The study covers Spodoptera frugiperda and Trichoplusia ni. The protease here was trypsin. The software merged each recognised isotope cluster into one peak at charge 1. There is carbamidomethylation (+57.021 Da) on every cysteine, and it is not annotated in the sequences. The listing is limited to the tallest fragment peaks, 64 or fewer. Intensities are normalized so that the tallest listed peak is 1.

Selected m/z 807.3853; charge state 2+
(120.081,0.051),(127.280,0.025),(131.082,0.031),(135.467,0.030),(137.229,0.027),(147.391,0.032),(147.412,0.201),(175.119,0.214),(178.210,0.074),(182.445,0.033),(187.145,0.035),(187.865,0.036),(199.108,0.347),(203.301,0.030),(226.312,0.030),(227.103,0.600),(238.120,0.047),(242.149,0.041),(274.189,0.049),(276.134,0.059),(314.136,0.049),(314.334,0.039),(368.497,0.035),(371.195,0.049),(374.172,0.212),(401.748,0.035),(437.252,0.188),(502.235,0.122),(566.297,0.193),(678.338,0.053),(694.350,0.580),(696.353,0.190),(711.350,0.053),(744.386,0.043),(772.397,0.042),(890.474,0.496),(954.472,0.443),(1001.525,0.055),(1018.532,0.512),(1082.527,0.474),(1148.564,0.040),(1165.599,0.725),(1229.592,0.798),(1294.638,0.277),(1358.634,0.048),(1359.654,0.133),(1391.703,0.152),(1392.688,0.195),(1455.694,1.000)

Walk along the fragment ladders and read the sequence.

With m/z 807.3853 and charge 2+, the precursor has a neutral mass of 1612.756 Da.

y ions: C-terminus first, starting mass water plus a proton (19.018):
y1 175.119: +156.101 = R
y2 274.189: +99.070 = V
y3 437.252: +163.063 = Y
y4 566.297: +129.045 = E
y5 694.350: +128.053 = Q
y7 954.472: +260.122 = a mass that would fit L/I + M(+15.99), or P + Y
y8 1082.527: +128.055 = Q
y9 1229.592: +147.065 = F
y10 1358.634: +129.042 = E
y11 1455.694: +97.060 = P
Gap between the last y ion and the whole peptide (MH+): 158.07 = a mass that would fit A + S, or G + T

Combined: (158.07 Da)PEFQ(260.122 Da)QEYVR. These steps give only the mass of each gap.

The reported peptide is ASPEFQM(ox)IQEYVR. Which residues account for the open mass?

158.07 Da is AS, whose residues add up to 158.069.
260.122 Da is M(ox)I, whose residues add up to 260.119.
Whole peptide: calculated 1612.756 Da, measured 1612.756.

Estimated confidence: almost certain, 99%
Annotation: immonium F at 120.081, a2 at 131.082, y1 at 175.119, int. PE-28 at 199.108, int. PE at 227.103, b3-18 at 238.120, int. IQ at 242.149, y2 at 274.189, int. FQ at 276.134, int. SPE at 314.136, int. IQE at 371.195, int. PEF at 374.172, y3 at 437.252, y4 at 566.297, y5 at 694.350, y7-64 at 890.474, y7 at 954.472, y8-64 at 1018.532, y8 at 1082.527, y9-64 at 1165.599, y9 at 1229.592, y10-64 at 1294.638, y10 at 1358.634, y11-64 at 1391.703, y11 at 1455.694